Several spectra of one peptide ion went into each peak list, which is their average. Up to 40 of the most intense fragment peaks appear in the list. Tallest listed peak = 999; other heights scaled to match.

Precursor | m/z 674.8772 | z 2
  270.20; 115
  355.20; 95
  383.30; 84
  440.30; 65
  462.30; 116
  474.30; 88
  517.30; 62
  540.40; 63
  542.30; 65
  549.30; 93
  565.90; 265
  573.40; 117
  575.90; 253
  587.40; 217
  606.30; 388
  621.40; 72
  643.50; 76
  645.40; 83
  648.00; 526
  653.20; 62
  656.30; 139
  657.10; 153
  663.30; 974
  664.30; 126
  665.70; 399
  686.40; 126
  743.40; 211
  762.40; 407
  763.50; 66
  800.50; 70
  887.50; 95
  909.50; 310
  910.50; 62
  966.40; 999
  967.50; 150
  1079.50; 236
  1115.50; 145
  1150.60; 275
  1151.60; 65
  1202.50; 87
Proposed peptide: VVAIGFVGGSDLSK (0.99)
Modifications: none
Elemental formula: C61H101N15O19
Calculated mass: 1347.7398 Da
Explained intensity: 80%
Bonds covered: 11 of 13
Peak assignments:
  270.20; 115 "b3"
  355.20; 95 "a4"
  383.30; 84 "b4"
  440.30; 65 "b5"
  462.30; 116 "y4"
  474.30; 88 "?"
  517.30; 62 "?"
  540.40; 63 "y11^2+"
  542.30; 65 "?"
  549.30; 93 "y5"
  565.90; 265 "?"
  573.40; 117 "?"
  575.90; 253 "y12^2+"
  587.40; 217 "b6"
  606.30; 388 "y6"
  621.40; 72 "?"
  643.50; 76 "?"
  645.40; 83 "y7-18"
  648.00; 526 "?"
  653.20; 62 "?"
  656.30; 139 "?"
  657.10; 153 "?"
  663.30; 974 "y7"
  664.30; 126 "y7 isotope"
  665.70; 399 "precursor-18^2+"
  686.40; 126 "b7"
  743.40; 211 "b8"
  762.40; 407 "y8"
  763.50; 66 "y8 isotope"
  800.50; 70 "b9"
  887.50; 95 "b10"
  909.50; 310 "y9"
  910.50; 62 "y9 isotope"
  966.40; 999 "y10"
  967.50; 150 "y10 isotope"
  1079.50; 236 "y11"
  1115.50; 145 "b12"
  1150.60; 275 "y12"
  1151.60; 65 "y12 isotope"
  1202.50; 87 "b13"

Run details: The origin of the sample is Schizosaccharomyces pombe. The peptide ions were fragmented by CID. Low-resolution MS/MS; allow 0.5 m/z on fragment masses.